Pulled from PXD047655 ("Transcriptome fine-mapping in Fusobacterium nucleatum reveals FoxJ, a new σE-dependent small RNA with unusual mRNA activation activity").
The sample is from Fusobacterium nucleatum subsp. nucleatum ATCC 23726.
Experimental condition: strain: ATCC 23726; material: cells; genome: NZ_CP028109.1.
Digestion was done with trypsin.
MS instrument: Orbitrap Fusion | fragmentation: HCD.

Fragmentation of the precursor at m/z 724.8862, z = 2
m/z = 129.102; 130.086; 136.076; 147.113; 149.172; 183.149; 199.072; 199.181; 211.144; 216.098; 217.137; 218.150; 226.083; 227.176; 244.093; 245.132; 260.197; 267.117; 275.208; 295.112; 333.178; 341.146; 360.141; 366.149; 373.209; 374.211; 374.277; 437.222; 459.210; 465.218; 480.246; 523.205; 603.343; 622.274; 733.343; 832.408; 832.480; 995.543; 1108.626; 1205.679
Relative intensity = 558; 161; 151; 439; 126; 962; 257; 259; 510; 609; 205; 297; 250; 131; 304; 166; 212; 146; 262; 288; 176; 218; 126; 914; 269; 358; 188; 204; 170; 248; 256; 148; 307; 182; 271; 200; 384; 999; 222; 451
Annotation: 147.113 = y(1) +K; 275.208 = y(2) +K; 374.277 = y(3) +V; 832.480 = y(7); 995.543 = y(8) +Y; 1108.626 = y(9) +I; 1205.679 = y(10) +P; 603.343 = y(10)^2+; 244.093 = b(2) +NE; 341.146 = b(3) +P; 129.102 = y(1)-18; 130.086 = y(1)-17; 226.083 = b(2)-18; 216.098 = a(2); 360.141 = int TEE; 374.211 = int PIY; 459.210 = int TEEV; 523.205 = int YTEE; 733.343 = int PIYTEE; 136.076 = imm Y
Best candidate: NEPIYTEEVVKK
ID confidence: 99%
Mods: none | Theoretical neutral mass: 1447.7559 Da | Error: +1.4 ppm | Protein's organism: Fusobacterium nucleatum | Measured neutral mass: 1447.758 Da | Order not shown by the fragments: N1-E2, T6-V9